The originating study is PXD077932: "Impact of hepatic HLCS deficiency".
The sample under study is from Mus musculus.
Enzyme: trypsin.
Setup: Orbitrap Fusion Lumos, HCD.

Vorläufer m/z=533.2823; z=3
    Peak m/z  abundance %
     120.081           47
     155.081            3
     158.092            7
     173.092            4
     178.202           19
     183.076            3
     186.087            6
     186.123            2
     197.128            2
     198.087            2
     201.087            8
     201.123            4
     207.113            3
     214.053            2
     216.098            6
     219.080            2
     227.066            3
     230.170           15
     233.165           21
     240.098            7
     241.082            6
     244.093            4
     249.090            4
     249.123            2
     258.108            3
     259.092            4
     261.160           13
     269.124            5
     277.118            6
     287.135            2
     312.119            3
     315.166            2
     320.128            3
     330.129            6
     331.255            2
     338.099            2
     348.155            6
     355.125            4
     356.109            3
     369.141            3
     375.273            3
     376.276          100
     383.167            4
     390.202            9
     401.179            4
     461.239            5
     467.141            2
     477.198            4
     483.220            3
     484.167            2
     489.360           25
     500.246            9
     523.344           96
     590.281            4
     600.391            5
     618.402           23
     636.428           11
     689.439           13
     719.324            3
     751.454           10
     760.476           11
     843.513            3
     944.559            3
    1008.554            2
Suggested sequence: LFEAEEQDLFK(tmt) (99%)
Mods: a TMT 6/10/11-plex tag on K11 | Monoisotopic mass: 1596.8238 Da | Error: +0.8 ppm | Bonds covered: 9 of 10 | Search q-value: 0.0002 | Protein match: EH domain-containing protein 1 (Ehd1, Q9WVK4) | Position in protein: 270-280 | Protein's organism: Mus musculus | Observed mass: 1596.825 Da | Order not shown by the fragments: L1-F2
Fragment annotation:
- 120.08: immonium F
- 173.09: internal EA-CO
- 183.08: internal EA-H2O
- 201.09: internal EA
- 216.10: internal QD-CO
- 230.17: cleaved tag
- 233.17: a2
- 240.10: internal EQ-H2O
- 241.08: internal EE-H2O
- 244.09: internal QD
- 249.12: internal FE-CO
- 258.11: internal EQ
- 259.09: internal EE
- 261.16: b2
- 277.12: internal FE
- 312.12: internal EAE-H2O
- 330.13: internal EAE
- 348.16: internal FEA
- 376.28: y1
- 390.20: b3
- 461.24: b4
- 477.20: internal FEAE
- 523.34: y2
- 590.28: b5
- 636.43: y3
- 719.32: b6
- 751.45: y4
- 1008.55: y6